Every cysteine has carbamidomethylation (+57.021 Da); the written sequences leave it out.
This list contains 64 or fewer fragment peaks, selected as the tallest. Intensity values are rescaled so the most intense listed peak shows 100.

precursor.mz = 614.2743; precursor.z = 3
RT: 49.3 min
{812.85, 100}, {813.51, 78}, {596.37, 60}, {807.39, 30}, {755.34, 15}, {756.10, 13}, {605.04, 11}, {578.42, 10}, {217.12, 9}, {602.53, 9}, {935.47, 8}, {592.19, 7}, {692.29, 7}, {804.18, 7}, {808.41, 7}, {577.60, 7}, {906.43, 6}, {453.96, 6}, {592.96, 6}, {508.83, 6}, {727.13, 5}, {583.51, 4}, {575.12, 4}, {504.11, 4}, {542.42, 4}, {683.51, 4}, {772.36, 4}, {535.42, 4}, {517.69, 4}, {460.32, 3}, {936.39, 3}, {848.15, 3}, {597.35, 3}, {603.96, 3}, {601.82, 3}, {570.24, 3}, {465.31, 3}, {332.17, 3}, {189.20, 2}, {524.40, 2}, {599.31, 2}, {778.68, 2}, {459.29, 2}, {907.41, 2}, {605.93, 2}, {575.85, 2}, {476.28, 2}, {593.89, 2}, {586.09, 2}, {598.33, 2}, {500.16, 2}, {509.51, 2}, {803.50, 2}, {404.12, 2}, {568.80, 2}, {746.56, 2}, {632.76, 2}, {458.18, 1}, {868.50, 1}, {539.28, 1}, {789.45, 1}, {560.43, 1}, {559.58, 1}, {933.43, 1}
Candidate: SEDGSKPAYVDDDTVDK
Match probability: 99%
PTMs: none; Chemical formula: C76H117N19O34; Calculated mass: 1839.8010 Da; Precursor mass error: +0.0 ppm; Intensity explained: 43%; Bonds covered: 8 of 16; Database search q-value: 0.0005; Protein match: Glucose-6-phosphate 1-dehydrogenase (ZWF1, P11412); Protein's organism: Saccharomyces cerevisiae; Stretches of unproven order: S1-E2, K6-A8, D12-K17
Ions assigned:
  812.85 y15++
  807.39 y7
  755.34 y14++ or b8-NH3
  217.12 b2
  935.47 b9
  692.29 y6
  808.41 y7 13C
  906.43 y8
  453.96 y8++
  727.13 y13++
  683.51 y12++
  772.36 b8
  535.42 y9++
  517.69 b10++
  936.39 b9 13C
  332.17 b3
  189.20 a2
  907.41 y8 13C

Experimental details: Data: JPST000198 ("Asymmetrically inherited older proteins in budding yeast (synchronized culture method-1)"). Sample origin: Saccharomyces cerevisiae. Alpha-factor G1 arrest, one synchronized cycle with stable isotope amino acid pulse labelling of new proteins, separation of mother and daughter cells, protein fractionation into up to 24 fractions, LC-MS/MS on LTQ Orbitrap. Experimental condition: material: daughter cells; treatment: alpha-factor synchronization; time: one cell cycle after G1 release; fraction: fraction 1. Protein cleavage by trypsin. MS instrument: LTQ Orbitrap. Expect fragment mass errors of up to 0.5 m/z.